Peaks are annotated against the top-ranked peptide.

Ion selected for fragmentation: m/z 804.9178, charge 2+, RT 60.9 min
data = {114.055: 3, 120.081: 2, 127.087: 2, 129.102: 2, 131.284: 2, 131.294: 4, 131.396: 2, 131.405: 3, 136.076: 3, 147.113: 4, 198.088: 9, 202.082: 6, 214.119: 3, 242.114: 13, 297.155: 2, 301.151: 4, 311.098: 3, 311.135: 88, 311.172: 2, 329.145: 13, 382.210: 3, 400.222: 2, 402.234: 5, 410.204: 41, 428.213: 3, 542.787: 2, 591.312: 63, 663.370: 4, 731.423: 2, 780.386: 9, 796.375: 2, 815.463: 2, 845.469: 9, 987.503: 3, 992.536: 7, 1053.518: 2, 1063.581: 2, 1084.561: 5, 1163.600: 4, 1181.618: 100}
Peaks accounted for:
  147.113 y1
  402.234 y4
  815.463 y8
  987.503 y10
  1084.561 y11
  542.787 y11 2+
  1181.618 y12
  591.312 y12 2+
  114.055 b1
  242.114 b2
  329.145 b3
  428.213 b4
  129.102 y1-H2O
  1163.600 y12-H2O
  311.135 b3-H2O
  410.204 b4-H2O
  214.119 a2
  301.151 a3
  400.222 a4
Best candidate: [Acetyl]-AQSVPPGDIATQPGTK, probability 99%
Formula: C69H113N19O25; Monoisotopic mass: 1607.8155 Da; Explained intensity: 82%; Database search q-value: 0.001; Measured neutral mass: 1607.821 Da; Stretches of unproven order: G7-D8, I9-Q12, P13-T15

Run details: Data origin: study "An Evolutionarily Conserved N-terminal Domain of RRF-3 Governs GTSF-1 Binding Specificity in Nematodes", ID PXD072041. Species listed for the study: Caenorhabditis briggsae and Pristionchus pacificus. Gravid adult lysate immunoprecipitation; short SDS-PAGE run, in-gel trypsin digestion, StageTip desalting; nano-LC C18 94 min gradient on Q Exactive Plus, top 10 data-dependent acquisition, label-free quantification with MaxQuant. Conditions of this sample: material: whole animals (gravid adults); genotype: wild type; treatment: IgG control (rabbit IgG); time: adult; extract: immunoprecipitation. Cleaved with trypsin. Spectra were acquired by HCD fragmentation; the instrument was Q Exactive Plus.